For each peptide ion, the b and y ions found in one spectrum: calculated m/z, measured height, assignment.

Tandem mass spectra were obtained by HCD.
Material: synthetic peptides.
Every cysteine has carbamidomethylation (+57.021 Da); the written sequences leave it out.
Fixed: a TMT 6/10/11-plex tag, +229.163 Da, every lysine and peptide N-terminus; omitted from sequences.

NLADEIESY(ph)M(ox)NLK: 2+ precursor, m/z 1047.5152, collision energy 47
344.213 100 b1
376.276 40 y1
457.297 43 b2
489.360 15 y2
528.334 22 b3
603.403 10 y3
643.361 81 b4
772.404 45 b5
885.488 14 b6
1014.531 8 b7
1101.562 5 b8

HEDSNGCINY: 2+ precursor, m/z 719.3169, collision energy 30
182.081 13 y1
296.124 43 y2
367.229 11 b1
406.690 13 b5++
409.208 5 y3
435.201 55 b6++
496.272 9 b2
515.216 100 b7++
571.759 17 b8++
611.299 21 b3
698.331 10 b4
812.374 24 b5
869.395 35 b6
1029.426 53 b7
1142.510 21 b8
1256.553 3 b9

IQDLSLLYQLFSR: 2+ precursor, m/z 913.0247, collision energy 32
175.119 19 y1
262.151 5 y2
343.254 52 b1
409.219 7 y3
471.313 20 b2
522.303 7 y4
586.340 100 b3
650.362 8 y5
699.424 17 b4
786.456 21 b5
813.425 16 y6
899.540 34 b6
926.509 14 y7
1012.624 41 b7
1039.594 12 y8
1126.625 26 y9
1175.687 18 b8
1239.710 78 y10
1303.746 16 b9
1354.737 24 y11
1416.830 6 b10
1482.795 54 y12
1563.898 2 b11
1650.930 8 b12

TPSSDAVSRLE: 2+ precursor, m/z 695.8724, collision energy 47
148.060 10 y1
261.145 16 y2
331.218 45 b1
417.246 9 y3
504.278 9 y4
515.303 7 b3
602.335 6 b4
603.346 6 y5
674.383 63 y6
717.362 100 b5
788.399 35 b6
789.410 11 y7
876.442 6 y8
887.467 5 b7
963.474 8 y9
1060.527 24 y10

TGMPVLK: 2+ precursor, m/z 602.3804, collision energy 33
331.218 25 b1
343.244 2 y4++
376.276 42 y1
388.239 31 b2
489.360 28 y2
519.280 85 b3
588.428 7 y3
616.333 4 b4
685.481 100 y4
715.401 19 b5
816.521 6 y5
828.485 15 b6
873.543 18 y6

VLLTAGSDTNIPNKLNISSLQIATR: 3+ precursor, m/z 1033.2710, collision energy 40
175.119 32 y1
276.167 7 y2
329.239 100 b1
347.204 11 y3
442.323 91 b2
460.288 9 y4
555.407 66 b3
588.346 7 y5
656.454 45 b4
701.430 7 y6
727.492 26 b5
784.513 19 b6
786.985 11 y12++
788.462 10 y7
844.007 3 y13++
871.545 9 b7
875.495 26 y8
892.533 68 y14++
949.075 6 y15++
986.572 30 b8
988.579 18 y9
1055.617 5 b16++
1056.621 12 y17++
1087.620 14 b9
1102.621 33 y10
1157.650 10 y19++
1201.663 38 b10
1215.706 25 y11
1272.203 4 y22++
1314.747 14 b11
1328.745 5 y23++
1784.059 26 y14

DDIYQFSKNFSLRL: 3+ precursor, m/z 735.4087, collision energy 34
132.102 2 y1
288.203 9 y2
345.197 34 b1
401.287 6 y3
460.224 100 b2
488.319 9 y4
553.848 4 y7++
573.308 57 b3
597.364 9 y8++
635.388 6 y5
728.398 23 b8++
749.430 9 y6
785.419 21 b9++
816.459 28 y11++
858.953 13 b10++
864.430 28 b5
873.001 36 y12++
902.470 19 b11++
930.514 17 y13++
959.012 15 b12++
1011.498 9 b6
1193.720 6 y8
1340.789 4 y9

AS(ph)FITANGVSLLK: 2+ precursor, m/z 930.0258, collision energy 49
301.207 100 b1
376.276 89 y1
468.206 7 b2
489.360 20 y2
689.476 14 y4
728.358 3 b4
845.566 5 y6